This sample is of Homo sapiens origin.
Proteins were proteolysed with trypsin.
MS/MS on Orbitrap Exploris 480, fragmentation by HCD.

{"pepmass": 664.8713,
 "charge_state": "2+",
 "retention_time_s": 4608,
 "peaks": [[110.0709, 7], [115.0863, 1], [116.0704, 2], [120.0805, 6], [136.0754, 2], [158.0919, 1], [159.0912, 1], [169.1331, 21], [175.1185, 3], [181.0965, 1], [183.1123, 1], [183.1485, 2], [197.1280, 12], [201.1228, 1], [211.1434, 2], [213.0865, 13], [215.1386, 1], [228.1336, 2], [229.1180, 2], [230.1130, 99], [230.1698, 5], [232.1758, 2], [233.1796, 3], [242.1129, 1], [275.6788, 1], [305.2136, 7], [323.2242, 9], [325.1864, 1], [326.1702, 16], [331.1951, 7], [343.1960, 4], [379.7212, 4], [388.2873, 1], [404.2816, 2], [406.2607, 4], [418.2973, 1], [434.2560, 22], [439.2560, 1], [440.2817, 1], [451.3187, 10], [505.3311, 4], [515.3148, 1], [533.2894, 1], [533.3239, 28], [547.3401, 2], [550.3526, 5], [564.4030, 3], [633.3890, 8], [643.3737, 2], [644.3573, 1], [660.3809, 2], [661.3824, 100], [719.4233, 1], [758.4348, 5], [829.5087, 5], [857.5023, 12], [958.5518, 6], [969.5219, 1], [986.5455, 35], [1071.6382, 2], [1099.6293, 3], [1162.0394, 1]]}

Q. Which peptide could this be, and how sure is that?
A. {"(tmtpro)-EVQPVELPN": 0.99}

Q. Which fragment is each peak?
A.
| m/z | ion |
|---|---|
| 169.1331 | int. PV-CO |
| 183.1485 | int. LP-CO |
| 197.1280 | int. PV |
| 201.1228 | int. VE-CO |
| 211.1434 | int. LP |
| 213.0865 | y2-NH3 |
| 228.1336 | int. VQ |
| 229.1180 | int. VE |
| 230.1130 | y2 |
| 305.2136 | cleaved tag |
| 325.1864 | y3-H2O |
| 326.1702 | y3-NH3 |
| 343.1960 | y3 |
| 406.2607 | a1 |
| 434.2560 | b1 |
| 439.2560 | int. PVEL |
| 505.3311 | a2 |
| 515.3148 | b2-H2O |
| 533.3239 | b2 |
| 633.3890 | a3 |
| 643.3737 | b3-H2O |
| 644.3573 | b3-NH3 |
| 661.3824 | b3 |
| 758.4348 | b4 |
| 829.5087 | a5 |
| 857.5023 | b5 |
| 958.5518 | a6 |
| 969.5219 | b6-NH3 |
| 986.5455 | b6 |
| 1071.6382 | a7 |
| 1099.6293 | b7 |

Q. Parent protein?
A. Serum paraoxonase/arylesterase 1 (PON1, P27169), residues 33 to 41.

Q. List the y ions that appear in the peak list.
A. y2 and y3.

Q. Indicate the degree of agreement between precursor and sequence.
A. The theoretical value, m/z 664.8727, yields a relative error of -2.1 ppm.

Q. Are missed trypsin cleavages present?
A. No, none.